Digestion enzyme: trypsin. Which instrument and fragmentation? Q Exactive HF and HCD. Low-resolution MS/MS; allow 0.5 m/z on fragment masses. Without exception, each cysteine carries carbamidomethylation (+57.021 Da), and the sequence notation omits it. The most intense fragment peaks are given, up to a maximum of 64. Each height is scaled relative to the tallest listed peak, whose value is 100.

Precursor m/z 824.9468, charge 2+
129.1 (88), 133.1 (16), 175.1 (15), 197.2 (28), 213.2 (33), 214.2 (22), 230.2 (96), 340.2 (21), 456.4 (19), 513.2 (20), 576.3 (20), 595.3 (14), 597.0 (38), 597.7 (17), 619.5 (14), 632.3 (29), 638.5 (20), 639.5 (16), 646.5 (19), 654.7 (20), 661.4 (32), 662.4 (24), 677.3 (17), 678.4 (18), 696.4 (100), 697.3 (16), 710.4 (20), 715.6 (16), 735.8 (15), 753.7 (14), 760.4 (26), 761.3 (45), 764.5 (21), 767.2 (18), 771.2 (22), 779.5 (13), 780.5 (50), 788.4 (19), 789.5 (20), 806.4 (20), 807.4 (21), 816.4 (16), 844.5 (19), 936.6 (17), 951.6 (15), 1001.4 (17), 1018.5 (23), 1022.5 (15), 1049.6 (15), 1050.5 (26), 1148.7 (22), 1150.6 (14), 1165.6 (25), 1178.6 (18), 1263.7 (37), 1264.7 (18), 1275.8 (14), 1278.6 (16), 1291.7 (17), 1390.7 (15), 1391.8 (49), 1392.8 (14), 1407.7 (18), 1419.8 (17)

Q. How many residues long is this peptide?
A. Residues: 14.

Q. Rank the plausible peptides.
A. KIELFGRPHNVQPN
Posterior probability: 0.99

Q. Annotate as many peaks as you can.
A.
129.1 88 unknown
133.1 16 y1
175.1 15 unknown
197.2 28 unknown
213.2 33 unknown
214.2 22 unknown
230.2 96 y2
340.2 21 y3-H2O
456.4 19 a4
513.2 20 unknown
576.3 20 unknown
595.3 14 unknown
597.0 38 b10(2+)
597.7 17 unknown
619.5 14 unknown
632.3 29 unknown
638.5 20 unknown
639.5 16 unknown
646.5 19 b11(2+)
654.7 20 unknown
661.4 32 unknown
662.4 24 unknown
677.3 17 unknown
678.4 18 unknown
696.4 100 unknown
697.3 16 unknown
710.4 20 unknown
715.6 16 unknown
735.8 15 unknown
753.7 14 unknown
760.4 26 unknown
761.3 45 y13(2+)
764.5 21 unknown
767.2 18 unknown
771.2 22 unknown
779.5 13 unknown
780.5 50 unknown
788.4 19 y7-NH3
789.5 20 unknown
806.4 20 unknown
807.4 21 unknown
816.4 16 unknown
844.5 19 b7
936.6 17 unknown
951.6 15 unknown
1001.4 17 y9-NH3
1018.5 23 y9
1022.5 15 unknown
1049.6 15 unknown
1050.5 26 unknown
1148.7 22 unknown
1150.6 14 unknown
1165.6 25 y10
1178.6 18 unknown
1263.7 37 unknown
1264.7 18 unknown
1275.8 14 unknown
1278.6 16 y11
1291.7 17 b11
1390.7 15 y12-NH3
1391.8 49 unknown
1392.8 14 unknown
1407.7 18 y12
1419.8 17 b12

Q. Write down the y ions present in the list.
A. y1, y2, y9, y10, y11, y12 and y13.